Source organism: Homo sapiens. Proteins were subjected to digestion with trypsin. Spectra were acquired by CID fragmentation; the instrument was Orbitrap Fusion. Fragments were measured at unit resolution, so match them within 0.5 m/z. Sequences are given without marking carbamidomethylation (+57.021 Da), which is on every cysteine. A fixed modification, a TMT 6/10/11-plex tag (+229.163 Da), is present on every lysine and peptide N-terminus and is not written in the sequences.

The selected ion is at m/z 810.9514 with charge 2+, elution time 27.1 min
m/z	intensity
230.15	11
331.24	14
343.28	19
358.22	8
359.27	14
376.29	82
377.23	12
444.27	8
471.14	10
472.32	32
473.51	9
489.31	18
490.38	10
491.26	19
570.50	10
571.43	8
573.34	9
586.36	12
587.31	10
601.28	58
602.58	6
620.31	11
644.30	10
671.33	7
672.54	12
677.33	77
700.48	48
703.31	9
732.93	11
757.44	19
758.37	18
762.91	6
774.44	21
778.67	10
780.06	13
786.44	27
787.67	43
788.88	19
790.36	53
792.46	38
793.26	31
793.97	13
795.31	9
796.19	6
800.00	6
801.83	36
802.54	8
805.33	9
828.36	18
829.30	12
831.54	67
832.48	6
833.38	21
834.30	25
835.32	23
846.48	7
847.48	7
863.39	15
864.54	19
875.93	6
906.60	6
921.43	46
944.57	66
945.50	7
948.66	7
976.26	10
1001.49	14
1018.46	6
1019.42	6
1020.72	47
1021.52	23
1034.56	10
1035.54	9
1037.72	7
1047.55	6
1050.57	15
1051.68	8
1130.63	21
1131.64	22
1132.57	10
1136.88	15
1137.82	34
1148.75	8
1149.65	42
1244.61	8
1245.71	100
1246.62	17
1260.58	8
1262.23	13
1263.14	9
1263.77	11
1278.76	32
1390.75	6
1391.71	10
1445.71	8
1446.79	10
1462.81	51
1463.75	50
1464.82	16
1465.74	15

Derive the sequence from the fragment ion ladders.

Precursor m/z = 810.9514, charge = 2+, neutral mass = 1619.888 Da.

y series, read from the C-terminus, starting from water plus a proton (19.018):
y1 376.29: +357.27 = K(+229.16)
y2 491.26: +114.97 = D
y3 620.31: +129.05 = E
y4 677.33: +57.02 = G
y5 790.36: +113.03 = L/I
y6 921.43: +131.07 = M
y7 1020.72: +99.29 = V
y8 1149.65: +128.93 = E
y9 1278.76: +129.11 = E
Last y -> MH+ (whole peptide): 342.14 = L/I with the terminal +229.16

The b ladder begins at 1.007 (a proton) and is read from the N-terminus:
b1 343.28: +342.27 = L/I with the terminal +229.16
b2 472.32: +129.04 = E
b3 601.28: +128.96 = E
b4 700.48: +99.20 = V
b5 831.54: +131.06 = M
b6 944.57: +113.03 = L/I
b7 1001.49: +56.92 = G
b8 1130.63: +129.14 = E
b9 1245.71: +115.08 = D
MH+ - H2O - last b ion: 357.17 = K(+229.16)

We match the spectrum to IEEVMIGEDK, calculated mass 1619.885 Da. Telling L from I takes more than these masses.

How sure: 0.99
Assignments:
343.28,b1
358.22,y1-H2O
359.27,y1-NH3
376.29,y1
377.23,y1 isotope
444.27,a2
472.32,b2
473.51,b2 isotope
491.26,y2
573.34,a3
601.28,b3
620.31,y3
672.54,a4
677.33,y4
700.48,b4
790.36,y5
801.83,prec-H2O^2+
831.54,b5
832.48,b5 isotope
921.43,y6
944.57,b6
945.50,b6 isotope
1001.49,b7
1020.72,y7
1130.63,b8
1131.64,y8-H2O
1132.57,y8-H2O isotope
1149.65,y8
1245.71,b9
1246.62,b9 isotope
1260.58,y9-H2O
1278.76,y9